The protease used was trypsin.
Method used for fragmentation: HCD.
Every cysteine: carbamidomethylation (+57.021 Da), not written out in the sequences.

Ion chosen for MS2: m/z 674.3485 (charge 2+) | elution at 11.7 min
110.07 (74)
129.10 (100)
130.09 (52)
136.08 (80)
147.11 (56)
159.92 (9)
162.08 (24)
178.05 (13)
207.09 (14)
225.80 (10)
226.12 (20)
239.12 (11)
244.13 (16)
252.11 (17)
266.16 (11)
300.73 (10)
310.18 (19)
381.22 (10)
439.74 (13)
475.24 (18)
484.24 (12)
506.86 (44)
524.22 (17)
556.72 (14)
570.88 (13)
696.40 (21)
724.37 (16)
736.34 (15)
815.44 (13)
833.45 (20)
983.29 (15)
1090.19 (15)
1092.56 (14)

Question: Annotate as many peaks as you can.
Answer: 147.11 (y1 +K); 310.18 (y2 +Y); 381.22 (y3 +A); 696.40 (y6 +TLT); 833.45 (y7 +H); 244.13 (b2 +KD); 484.24 (b9²⁺); 129.10 (y1-H2O); 130.09 (y1-NH3); 815.44 (y7-H2O); 226.12 (b2-H2O); 475.24 (b9-H2O²⁺); 239.12 (int(HT)); 110.07 (H immonium); 136.08 (Y immonium)

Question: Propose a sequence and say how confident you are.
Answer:
1. KDAAEHTLTAYK: 99%

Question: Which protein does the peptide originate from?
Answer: 14-3-3-like protein GF14 phi (GRF4, P46077), residues 151 to 162; it is shared, with other genes numbering 6.